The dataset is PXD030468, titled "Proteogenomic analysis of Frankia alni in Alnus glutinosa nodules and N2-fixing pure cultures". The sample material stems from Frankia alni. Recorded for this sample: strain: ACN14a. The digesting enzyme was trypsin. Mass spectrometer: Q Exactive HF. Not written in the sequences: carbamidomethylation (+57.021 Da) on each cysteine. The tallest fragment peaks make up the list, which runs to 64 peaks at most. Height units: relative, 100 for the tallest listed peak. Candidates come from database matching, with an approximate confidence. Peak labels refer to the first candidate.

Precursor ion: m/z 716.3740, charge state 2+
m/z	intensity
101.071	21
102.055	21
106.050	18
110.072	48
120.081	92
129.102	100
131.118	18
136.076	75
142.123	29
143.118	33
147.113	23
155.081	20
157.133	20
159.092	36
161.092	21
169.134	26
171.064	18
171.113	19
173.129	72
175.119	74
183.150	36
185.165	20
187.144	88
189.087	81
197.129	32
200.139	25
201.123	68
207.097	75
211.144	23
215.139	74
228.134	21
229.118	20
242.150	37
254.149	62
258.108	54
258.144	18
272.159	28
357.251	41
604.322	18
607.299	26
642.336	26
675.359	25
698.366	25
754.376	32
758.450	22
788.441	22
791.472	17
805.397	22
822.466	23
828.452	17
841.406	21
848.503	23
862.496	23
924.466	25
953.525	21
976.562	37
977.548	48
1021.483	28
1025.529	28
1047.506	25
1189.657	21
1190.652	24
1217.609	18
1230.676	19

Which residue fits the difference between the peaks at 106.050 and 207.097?
The gap is 101.047, which matches threonine (T), residue mass 101.048.

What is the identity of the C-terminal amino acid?
S, serine.

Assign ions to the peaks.
106.05 y1 +S; 207.10 y2 +T; 1047.51 y9; 1217.61 y11 +GI; 215.14 b2 +LT; 272.16 b3 +G; 1025.53 b9; 189.09 y2-H2O; 197.13 b2-H2O; 254.15 b3-H2O; 604.32 b11-H2O 2+; 187.14 a2; 258.14 internal-GIS; 120.08 Imm-F; 136.08 Imm-Y

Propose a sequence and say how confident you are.
LTGISFKDYLSTS
Match confidence: 0.98

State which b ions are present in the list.
b2, b3 and b9.